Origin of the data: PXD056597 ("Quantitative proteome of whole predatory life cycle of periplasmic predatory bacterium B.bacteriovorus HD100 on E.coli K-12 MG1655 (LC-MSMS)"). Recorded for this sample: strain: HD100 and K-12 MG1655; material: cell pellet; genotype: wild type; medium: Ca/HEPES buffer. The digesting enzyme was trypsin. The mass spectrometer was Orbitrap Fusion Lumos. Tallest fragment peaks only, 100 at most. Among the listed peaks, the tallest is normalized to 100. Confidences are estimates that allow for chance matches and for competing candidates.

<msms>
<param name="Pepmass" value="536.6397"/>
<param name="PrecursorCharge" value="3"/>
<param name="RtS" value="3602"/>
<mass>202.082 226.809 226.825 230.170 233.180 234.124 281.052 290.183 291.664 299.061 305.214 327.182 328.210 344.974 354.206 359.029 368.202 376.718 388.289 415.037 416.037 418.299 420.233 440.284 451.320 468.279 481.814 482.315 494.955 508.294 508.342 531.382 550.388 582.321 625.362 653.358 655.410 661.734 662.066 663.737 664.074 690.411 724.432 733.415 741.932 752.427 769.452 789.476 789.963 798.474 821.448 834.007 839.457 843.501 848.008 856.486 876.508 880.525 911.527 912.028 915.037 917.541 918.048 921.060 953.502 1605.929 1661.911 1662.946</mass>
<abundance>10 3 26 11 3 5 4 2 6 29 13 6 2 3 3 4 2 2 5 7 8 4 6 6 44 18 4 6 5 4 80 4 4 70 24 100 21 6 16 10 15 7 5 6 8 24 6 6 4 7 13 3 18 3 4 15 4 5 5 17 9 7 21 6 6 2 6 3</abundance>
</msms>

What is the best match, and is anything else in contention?
[+304.2071]-YNAVSNFGK[+304.2071] (very high)

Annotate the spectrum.
* 451.320 = y1+
* 508.342 = y2+
* 655.410 = y3+
* 328.210 = y3++
* 769.452 = y4+
* 856.486 = y5+
* 468.279 = b1+
* 582.321 = b2+
* 653.358 = b3+
* 752.427 = b4+
* 839.457 = b5+
* 953.502 = b6+
* 376.718 = y4-NH3++
* 420.233 = y5-NH3++
* 821.448 = b5-H2O+
* 440.284 = a1+
* 625.362 = a3+
* 724.432 = a4+
* 202.082 = int SN
* 305.214 = whole tag

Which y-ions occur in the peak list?
y1, y2, y3, y4 and y5.

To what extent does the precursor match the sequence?
Expected m/z 536.6394; deviation +0.5 ppm.